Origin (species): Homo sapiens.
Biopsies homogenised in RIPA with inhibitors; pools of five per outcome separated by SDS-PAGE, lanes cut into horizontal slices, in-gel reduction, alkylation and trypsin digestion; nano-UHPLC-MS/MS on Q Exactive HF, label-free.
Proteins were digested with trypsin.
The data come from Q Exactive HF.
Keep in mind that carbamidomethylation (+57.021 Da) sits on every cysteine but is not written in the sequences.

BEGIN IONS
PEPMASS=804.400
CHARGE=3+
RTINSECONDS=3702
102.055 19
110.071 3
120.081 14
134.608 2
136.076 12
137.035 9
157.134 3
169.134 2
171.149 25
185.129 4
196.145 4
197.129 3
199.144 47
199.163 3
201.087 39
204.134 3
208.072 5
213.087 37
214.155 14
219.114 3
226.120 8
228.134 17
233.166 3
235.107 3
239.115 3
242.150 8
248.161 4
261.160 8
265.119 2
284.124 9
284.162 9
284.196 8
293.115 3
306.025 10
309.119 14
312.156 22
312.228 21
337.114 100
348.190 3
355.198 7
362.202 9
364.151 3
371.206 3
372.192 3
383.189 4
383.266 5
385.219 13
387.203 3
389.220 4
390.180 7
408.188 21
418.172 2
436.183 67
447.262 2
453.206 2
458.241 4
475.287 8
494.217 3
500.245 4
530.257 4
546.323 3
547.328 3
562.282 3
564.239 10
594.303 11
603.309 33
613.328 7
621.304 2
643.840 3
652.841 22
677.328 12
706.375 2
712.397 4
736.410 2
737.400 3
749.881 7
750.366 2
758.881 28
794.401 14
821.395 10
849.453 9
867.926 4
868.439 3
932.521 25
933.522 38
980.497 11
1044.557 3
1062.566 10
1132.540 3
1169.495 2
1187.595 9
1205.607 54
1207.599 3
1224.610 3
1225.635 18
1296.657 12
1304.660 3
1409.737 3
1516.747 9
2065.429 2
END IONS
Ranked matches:
1. GGAEVQIFAPDVPQMHVIDHTK and a sodium ion in place of a proton (+21.982 Da), position not fixed by the fragments (confidence 0.90)
Protein match: Glutamine amidotransferase-like class 1 domain-containing protein 3, mitochondrial (GATD3, P0DPI2) | Species: Homo sapiens
Peaks accounted for:
b4	337.11
b5	436.18
y10	1205.61
internal PD	213.09
y10(2+)	603.31
y13(2+)	758.88
y11(2+)	652.84
internal PDV	312.16
a5	408.19
internal VQ	228.13
internal QI-CO	214.16
a4	309.12
y14(2+)	794.40
immonium F	120.08
y3	385.22
b7	677.33
y10-H2O(2+)	594.30
y8	980.50
b6	564.24
y13	1516.75
y10-H2O	1187.60
internal APD	284.12
y7	849.45
internal IF	261.16
internal PQ	226.12
internal QI	242.15
y13-H2O(2+)	749.88
y5	613.33
y4	500.25
internal APDV	383.19
y6	712.40
y15(2+)	867.93
internal QIF	389.22
y2	248.16
y11-H2O(2+)	643.84
internal FA	219.11
y6-NH3(2+)	348.19
internal PQMH	494.22
internal HT	239.12
immonium H	110.07
internal VP	197.13
internal IF-CO	233.17
y13-NH3(2+)	750.37
internal VP-CO	169.13
b5-H2O	418.17